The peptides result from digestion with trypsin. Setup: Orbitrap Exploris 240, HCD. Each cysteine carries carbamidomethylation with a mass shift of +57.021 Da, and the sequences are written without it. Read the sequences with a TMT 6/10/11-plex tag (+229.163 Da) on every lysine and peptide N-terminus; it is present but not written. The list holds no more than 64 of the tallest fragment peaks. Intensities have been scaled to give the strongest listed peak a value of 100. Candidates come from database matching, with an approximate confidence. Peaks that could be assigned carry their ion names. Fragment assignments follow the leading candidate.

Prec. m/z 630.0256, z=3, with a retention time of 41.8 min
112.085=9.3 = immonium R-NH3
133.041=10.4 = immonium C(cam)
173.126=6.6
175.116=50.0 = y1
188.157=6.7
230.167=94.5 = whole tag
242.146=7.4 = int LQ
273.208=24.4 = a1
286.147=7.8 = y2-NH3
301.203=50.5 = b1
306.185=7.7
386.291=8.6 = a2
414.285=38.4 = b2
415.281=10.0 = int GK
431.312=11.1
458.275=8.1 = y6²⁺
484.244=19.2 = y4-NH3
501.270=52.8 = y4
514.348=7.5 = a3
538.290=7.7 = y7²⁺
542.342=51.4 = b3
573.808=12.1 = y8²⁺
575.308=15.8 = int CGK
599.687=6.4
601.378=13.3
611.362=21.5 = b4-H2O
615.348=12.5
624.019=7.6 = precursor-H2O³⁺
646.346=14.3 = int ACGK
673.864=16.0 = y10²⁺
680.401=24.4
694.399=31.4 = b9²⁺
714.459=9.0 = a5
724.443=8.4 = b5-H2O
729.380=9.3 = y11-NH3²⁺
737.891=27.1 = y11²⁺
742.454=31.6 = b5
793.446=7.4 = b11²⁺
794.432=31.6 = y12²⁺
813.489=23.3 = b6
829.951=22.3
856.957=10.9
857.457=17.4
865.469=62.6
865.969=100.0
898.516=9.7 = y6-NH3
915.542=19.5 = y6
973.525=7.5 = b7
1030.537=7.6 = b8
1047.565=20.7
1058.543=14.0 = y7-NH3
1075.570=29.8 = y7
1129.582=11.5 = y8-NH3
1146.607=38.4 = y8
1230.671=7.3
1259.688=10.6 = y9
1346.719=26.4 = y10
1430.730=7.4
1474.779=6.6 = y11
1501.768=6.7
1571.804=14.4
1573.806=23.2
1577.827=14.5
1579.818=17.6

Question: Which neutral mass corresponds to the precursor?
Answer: (m/z − 1.00728) × 3 = 1887.055 Da.

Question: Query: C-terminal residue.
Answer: R (arginine).

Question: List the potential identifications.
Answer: ALQSLACGKPTQR [99%]

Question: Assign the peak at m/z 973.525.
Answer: What appears at m/z 973.525 is b7, namely the first 7 residues (ALQSLAC), charge 1+.

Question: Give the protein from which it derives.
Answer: Cullin-3 (Cul3, Q9JLV5), residues 630 to 642; the same sequence is also encoded elsewhere (other genes: 1).